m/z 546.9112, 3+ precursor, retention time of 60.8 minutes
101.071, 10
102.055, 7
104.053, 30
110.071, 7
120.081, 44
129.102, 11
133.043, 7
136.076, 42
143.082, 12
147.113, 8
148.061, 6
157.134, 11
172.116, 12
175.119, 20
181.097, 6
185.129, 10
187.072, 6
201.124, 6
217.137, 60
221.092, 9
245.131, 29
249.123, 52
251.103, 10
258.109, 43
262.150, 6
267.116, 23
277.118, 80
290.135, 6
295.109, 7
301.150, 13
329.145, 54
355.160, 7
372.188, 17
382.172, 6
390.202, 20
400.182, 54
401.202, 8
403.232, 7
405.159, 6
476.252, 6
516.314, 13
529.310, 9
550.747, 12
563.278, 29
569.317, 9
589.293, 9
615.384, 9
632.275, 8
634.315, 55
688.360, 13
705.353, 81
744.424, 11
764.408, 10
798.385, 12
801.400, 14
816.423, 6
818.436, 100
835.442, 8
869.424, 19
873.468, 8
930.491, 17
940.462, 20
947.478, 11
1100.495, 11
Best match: MLMYC[Carbamidomethyl]AANDGHLSR (99%)
Modified residues: carbamidomethylation on C5
Theoretical neutral mass: 1637.7113 Da
Intensity explained: 23%
Backbone bonds with an ion: 9 of 13
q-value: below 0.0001
Order not fixed by the main ion series: M1-L2, N8-D9, G10-L12
Marked peaks: 104.053: Imm-M, 110.071: Imm-H, 133.043: Imm-C(cam), 136.076: Imm-Y, 175.119: y1, 217.137: a2, 245.131: b2, 262.150: y2, 550.747: y10²⁺, 569.317: y5, 632.275: y11²⁺, 798.385: y7, 869.424: y8, 940.462: y9, 1100.495: y10
Likely co-fragmented peptide: YGEEVIVER (2+, m/z 547.28): 221.092: b2, 403.232: y3, 516.314: y4, 615.384: y5, 744.424: y6, 873.468: y7, 930.491: y8

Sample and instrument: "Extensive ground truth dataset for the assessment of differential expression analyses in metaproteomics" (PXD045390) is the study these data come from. Proteolytic enzyme: trypsin. Recorded with HCD fragmentation (instrument: Orbitrap Exploris 480).